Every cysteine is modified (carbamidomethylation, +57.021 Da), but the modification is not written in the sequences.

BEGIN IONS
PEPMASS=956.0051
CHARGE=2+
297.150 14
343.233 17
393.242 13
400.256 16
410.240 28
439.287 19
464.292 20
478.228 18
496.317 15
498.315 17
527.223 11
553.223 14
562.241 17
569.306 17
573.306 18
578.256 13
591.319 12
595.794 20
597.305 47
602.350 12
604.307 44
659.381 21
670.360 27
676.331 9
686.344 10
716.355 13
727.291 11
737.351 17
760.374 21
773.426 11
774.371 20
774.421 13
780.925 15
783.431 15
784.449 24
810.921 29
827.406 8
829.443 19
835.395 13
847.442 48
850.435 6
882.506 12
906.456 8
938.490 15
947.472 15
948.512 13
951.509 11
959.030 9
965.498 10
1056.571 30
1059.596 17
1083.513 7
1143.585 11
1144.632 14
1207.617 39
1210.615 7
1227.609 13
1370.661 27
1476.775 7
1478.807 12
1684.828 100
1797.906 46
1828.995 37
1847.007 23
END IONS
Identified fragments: 393.242 (y3), 597.305 (y5), 847.442 (y7), 1207.617 (y11), 604.307 (y11^2+), 1370.661 (y12), 1684.828 (y16), 1797.906 (y17), 965.498 (b10), 670.360 (y6-64), 1056.571 (y10-64), 595.794 (y11-17^2+), 1476.775 (y14-64), 410.240 (b5-18), 773.426 (b8-18), 947.472 (b10-18)
Interpretation: ILGSGIYSSSVLHGM[Oxidation]VFK
Estimated confidence: high
PTMs: oxidation on M15 | Theoretical neutral mass: 1909.9972 Da | Matched intensity: 41% | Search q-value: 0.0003

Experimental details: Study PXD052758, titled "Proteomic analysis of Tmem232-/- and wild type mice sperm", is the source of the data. The sample is from Mus musculus. Sample details: material: sperm from caudal epididymis; time: 8 weeks old; multiplexed genotypes: Tmem232 knockout and wild type. Protein digestion was performed with trypsin. Acquired on timsTOF Pro. Fragment m/z values are singly charged equivalents where a charge could be assigned, and as recorded otherwise.